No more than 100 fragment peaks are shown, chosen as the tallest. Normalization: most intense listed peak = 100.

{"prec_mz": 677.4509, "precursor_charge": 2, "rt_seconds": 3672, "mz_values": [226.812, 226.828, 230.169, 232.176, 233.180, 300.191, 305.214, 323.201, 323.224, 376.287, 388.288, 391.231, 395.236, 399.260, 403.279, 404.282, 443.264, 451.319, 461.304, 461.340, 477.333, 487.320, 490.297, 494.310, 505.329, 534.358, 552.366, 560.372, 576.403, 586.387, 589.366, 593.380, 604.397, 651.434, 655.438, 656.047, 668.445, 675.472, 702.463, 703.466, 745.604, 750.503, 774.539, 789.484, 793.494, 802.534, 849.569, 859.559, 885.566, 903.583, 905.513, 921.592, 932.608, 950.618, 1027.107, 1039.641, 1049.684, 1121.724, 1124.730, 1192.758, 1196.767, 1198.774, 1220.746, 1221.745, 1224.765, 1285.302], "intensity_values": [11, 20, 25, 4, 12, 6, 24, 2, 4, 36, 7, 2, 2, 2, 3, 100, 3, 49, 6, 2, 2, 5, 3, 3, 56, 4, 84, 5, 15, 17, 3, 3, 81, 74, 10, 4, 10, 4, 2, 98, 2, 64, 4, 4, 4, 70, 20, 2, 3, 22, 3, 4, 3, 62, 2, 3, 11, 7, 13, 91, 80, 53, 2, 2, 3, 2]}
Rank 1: (+304.21)-VTVVVTK(+304.21) - 99%
Monoisotopic mass: 1352.8888 Da
Backbone bonds with an ion: 6 of 6
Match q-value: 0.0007
Taxon: Bdellovibrio bacteriovorus
Measured neutral mass: 1352.887 Da
Residues whose order the peaks leave open: none
Fragment assignments:
404.282	b1
703.466	b4
552.366	y2
604.397	b3
651.434	y3
802.534	b5
750.503	y4
950.618	y6
505.329	b2
451.319	y1
376.287	a1
305.214	intact tag
903.583	b6
849.569	y5
586.387	b3-18
576.403	a3
668.445	p-18(2+)
300.191	int(TVV)
487.320	b2-18
774.539	a5
675.472	a4
534.358	y2-18
885.566	b6-18
932.608	y6-18
399.260	int(TVVV)
477.333	a2

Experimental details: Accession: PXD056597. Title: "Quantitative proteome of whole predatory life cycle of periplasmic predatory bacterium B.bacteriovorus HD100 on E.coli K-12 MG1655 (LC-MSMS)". Origin (species): Bdellovibrio bacteriovorus HD100. Sample conditions: strain: HD100 and K-12 MG1655; material: cell pellet; genotype: wild type; medium: Ca/HEPES buffer. Protease: trypsin. Run on Orbitrap Fusion Lumos.